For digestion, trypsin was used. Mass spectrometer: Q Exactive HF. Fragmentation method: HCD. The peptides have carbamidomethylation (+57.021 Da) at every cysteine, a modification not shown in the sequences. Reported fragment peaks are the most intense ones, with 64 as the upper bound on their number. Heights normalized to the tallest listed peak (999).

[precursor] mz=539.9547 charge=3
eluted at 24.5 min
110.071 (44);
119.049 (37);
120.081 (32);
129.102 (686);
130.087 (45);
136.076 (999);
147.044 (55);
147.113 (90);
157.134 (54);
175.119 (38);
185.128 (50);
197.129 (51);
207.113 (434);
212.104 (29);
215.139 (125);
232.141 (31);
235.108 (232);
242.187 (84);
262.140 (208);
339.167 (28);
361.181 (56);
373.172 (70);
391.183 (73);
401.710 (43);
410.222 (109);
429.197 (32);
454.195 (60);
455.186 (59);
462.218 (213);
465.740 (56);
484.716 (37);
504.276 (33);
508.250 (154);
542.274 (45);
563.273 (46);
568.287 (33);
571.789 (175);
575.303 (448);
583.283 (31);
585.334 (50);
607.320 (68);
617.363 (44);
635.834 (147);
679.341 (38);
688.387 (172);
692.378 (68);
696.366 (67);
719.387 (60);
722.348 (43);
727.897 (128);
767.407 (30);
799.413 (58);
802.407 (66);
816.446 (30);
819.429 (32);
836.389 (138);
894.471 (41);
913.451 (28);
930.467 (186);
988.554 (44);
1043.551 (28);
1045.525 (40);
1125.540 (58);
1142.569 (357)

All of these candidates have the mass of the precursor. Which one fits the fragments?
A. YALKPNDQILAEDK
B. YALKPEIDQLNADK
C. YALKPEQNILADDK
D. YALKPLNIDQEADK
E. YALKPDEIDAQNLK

It is A, YALKPNDQILAEDK. Per candidate, the matched b and y ions number 19 for A, 9 for B, 9 for C, 10 for D and 9 for E.

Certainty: 99%
Identified fragments:
y1-H2O 129.102
y1-NH3 130.087
immonium Y 136.076
y1 147.113
internal AL-CO 157.134
internal AL 185.128
a2 207.113
internal PN 212.104
b2 235.108
internal LK 242.187
y2 262.140
y3-H2O 373.172
y3 391.183
b7++ 401.710
internal LAED 429.197
internal PNDQ 455.186
y4 462.218
b8++ 465.740
y10-NH3++ 563.273
y10++ 571.789
y5 575.303
y11++ 635.834
y6 688.387
y12++ 692.378
y13-NH3++ 719.387
y13++ 727.897
y7-NH3 799.413
b7 802.407
y7 816.446
b8 930.467
b9 1043.551
y9 1045.525
y10-NH3 1125.540
y10 1142.569